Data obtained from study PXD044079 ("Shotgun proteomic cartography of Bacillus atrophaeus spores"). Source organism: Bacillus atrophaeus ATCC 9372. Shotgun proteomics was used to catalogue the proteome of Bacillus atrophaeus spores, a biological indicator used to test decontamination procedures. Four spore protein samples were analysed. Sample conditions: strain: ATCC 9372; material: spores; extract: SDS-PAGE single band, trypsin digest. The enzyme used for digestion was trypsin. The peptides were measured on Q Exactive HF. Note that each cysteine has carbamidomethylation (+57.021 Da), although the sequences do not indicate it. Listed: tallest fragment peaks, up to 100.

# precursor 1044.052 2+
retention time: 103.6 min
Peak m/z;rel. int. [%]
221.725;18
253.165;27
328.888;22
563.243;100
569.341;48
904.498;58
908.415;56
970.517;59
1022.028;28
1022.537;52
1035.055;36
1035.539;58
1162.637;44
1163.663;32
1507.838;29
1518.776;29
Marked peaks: 253.17 -> b2-NH3 | 563.24 -> y6 | 569.34 -> b5 | 904.50 -> b16²⁺ | 908.42 -> y9 | 1035.06 -> prec-H2O²⁺ | 1035.54 -> prec-NH3²⁺ | 1507.84 -> b13-NH3 | 1518.78 -> y14
First choice: LRAVENRLNIPFTPGEGGF
ID confidence: 60%